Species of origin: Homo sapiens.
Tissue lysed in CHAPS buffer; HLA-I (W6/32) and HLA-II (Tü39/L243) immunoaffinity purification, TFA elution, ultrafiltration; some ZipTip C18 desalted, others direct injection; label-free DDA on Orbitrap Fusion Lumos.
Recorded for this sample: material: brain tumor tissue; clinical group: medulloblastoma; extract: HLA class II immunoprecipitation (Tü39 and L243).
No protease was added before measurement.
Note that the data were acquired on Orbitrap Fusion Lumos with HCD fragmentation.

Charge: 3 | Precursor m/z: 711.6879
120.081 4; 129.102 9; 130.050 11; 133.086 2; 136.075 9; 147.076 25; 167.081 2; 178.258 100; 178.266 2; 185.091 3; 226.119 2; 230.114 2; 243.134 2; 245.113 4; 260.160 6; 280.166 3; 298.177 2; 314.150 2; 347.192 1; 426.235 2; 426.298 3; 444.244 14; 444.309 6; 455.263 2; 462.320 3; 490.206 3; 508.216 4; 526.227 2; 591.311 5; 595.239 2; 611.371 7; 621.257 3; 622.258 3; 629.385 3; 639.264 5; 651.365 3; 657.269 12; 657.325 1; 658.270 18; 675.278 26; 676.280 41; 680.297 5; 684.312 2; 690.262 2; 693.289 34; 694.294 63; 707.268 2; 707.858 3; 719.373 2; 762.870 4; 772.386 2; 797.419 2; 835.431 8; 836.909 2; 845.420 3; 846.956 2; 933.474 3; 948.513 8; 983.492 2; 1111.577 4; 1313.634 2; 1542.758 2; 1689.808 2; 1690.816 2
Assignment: KTPQGPPEIYSDTQFPSLQ
Match confidence: very high
Competing matches: none
Modified residues: none
Chemical formula: C96H145N23O32
Theoretical neutral mass: 2132.0426 Da
Share of listed intensity explained: 23%
Organism: Homo sapiens
Annotated peaks:
120.081 4 imm(F); 129.102 9 unknown; 130.050 11 y1-NH3; 133.086 2 unknown; 136.075 9 imm(Y); 147.076 25 y1; 167.081 2 unknown; 178.258 100 unknown; 178.266 2 unknown; 185.091 3 unknown; 226.119 2 unknown; 230.114 2 unknown; 243.134 2 y2-NH3; 245.113 4 unknown; 260.160 6 y2; 280.166 3 int PSL-H2O; 298.177 2 int PSL; 314.150 2 unknown; 347.192 1 y3; 426.235 2 y4-H2O; 426.298 3 unknown; 444.244 14 y4; 444.309 6 unknown; 455.263 2 b4; 462.320 3 unknown; 490.206 3 unknown; 508.216 4 unknown; 526.227 2 unknown; 591.311 5 y5; 595.239 2 unknown; 611.371 7 unknown; 621.257 3 unknown; 622.258 3 unknown; 629.385 3 unknown; 639.264 5 unknown; 651.365 3 unknown; 657.269 12 unknown; 657.325 1 b12++; 658.270 18 unknown; 675.278 26 unknown; 676.280 41 unknown; 680.297 5 unknown; 684.312 2 unknown; 690.262 2 unknown; 693.289 34 unknown; 694.294 63 unknown; 707.268 2 unknown; 707.858 3 unknown; 719.373 2 y6; 762.870 4 b14-H2O++; 772.386 2 unknown; 797.419 2 unknown; 835.431 8 b8; 836.909 2 unknown; 845.420 3 unknown; 846.956 2 unknown; 933.474 3 unknown; 948.513 8 b9; 983.492 2 unknown; 1111.577 4 b10; 1313.634 2 b12; 1542.758 2 unknown; 1689.808 2 b15; 1690.816 2 b15 isotope